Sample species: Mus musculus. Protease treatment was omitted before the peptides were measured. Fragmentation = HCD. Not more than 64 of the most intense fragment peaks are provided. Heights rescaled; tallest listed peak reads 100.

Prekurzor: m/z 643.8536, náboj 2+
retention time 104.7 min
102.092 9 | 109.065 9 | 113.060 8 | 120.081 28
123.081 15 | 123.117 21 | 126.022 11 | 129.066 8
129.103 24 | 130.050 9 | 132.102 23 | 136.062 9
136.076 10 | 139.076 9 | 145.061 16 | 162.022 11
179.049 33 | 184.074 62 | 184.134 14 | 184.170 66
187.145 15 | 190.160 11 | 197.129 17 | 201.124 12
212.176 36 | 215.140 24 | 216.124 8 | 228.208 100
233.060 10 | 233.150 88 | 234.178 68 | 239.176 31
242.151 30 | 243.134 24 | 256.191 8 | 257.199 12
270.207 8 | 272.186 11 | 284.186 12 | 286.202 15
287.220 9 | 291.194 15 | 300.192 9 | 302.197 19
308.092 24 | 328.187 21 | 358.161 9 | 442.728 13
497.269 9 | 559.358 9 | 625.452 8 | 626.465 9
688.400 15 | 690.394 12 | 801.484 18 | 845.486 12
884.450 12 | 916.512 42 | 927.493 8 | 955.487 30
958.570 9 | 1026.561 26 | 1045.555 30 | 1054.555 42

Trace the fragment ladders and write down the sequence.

Precursor: m/z 643.8536; charge: 2+; neutral mass: 1285.693 Da.

Series: y; read from: C-terminus; start: water plus a proton (19.018):
y1 132.102: +113.084 = L/I
y2 233.150: +101.048 = T
y? 559.358: +326.208 = a gap that this step does not resolve
y? 688.400: +129.042 = E
y? 801.484: +113.084 = L/I
y? 916.512: +115.028 = D
y? 1045.555: +129.043 = E
Remainder from the last y ion to MH+: 241.14 = a gap that may be L/I + Q (this step gives no order)

We read the b series from the N-terminus, starting from a proton (1.007):
b? 129.066: +128.059 = a gap that may be Q, or A + G (this step gives no order)
b? 242.151: +113.085 = L/I
b? 884.450: +642.299 = a gap that this step does not resolve
b? 955.487: +71.037 = A
b? 1054.555: +99.068 = V
How far from the last b ion to MH+ minus water? 214.13 = a gap that may be L/I + T (this step gives no order)

The complement of y 559.358 lies 156.10 from b 884.450: R

So far the sequence reads [128.059]LEDLERAVTL, with masses in place of the unread parts. Each L may be isoleucine.

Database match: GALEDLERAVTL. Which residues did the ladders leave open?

Gap 128.059 -> GA (128.059)
Peptide mass: 1285.688 Da (calculated).

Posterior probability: 99%
Annotated peaks:
b2	129.066
y1	132.102
y2-H2O	215.140
y2	233.150
b3	242.151
int LED	358.161
b8^2+	442.728
y5	559.358
y6	688.400
y7	801.484
b8	884.450
y8	916.512
a9	927.493
b9	955.487
a10	1026.561
y9	1045.555
b10	1054.555